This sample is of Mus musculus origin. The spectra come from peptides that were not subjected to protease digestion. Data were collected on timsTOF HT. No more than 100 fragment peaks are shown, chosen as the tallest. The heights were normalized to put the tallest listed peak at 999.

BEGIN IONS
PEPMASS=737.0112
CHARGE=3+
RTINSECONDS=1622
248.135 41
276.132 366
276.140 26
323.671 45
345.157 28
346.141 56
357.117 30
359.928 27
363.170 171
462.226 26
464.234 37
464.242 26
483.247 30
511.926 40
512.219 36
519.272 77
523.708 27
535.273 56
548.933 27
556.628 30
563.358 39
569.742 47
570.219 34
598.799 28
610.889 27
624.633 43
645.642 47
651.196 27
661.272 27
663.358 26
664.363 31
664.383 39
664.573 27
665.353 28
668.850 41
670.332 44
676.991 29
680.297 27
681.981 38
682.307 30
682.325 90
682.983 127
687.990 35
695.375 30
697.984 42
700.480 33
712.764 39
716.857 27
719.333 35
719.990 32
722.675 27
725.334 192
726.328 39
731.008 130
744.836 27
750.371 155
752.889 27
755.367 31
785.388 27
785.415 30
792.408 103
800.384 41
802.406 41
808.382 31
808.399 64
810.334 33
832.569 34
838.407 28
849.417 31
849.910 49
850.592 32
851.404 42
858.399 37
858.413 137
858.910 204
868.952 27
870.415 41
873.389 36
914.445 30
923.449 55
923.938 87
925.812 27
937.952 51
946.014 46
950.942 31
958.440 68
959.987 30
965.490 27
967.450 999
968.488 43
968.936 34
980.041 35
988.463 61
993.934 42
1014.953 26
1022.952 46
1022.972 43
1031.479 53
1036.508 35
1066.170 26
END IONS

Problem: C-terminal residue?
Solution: The residue is glutamate (E).

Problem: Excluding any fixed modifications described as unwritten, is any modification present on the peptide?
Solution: No modifications to list.

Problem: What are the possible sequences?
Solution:
1. FQSMTDYGKDLMEKAKTSE, 0.99

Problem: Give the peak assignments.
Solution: a2 at 248.135, b2 at 276.132, y6-NH3++ at 323.671, b3-H2O at 345.157, b3-NH3 at 346.141, b3 at 363.170, y8++ at 462.226, y4 at 464.234, y5 at 535.273, y6 at 663.358, y12++ at 668.850, y18+++ at 687.990, parent-H2O+++ at 731.008, y13++ at 750.371, y7 at 792.408, y15-H2O++ at 849.417, y15-NH3++ at 849.910, y15++ at 858.413, y15++ M+1 at 858.910, b15++ at 873.389, y8 at 923.449, y16++ at 923.938, y17-H2O++ at 958.440, y17++ at 967.450, b18-NH3++ at 1022.972, b18++ at 1031.479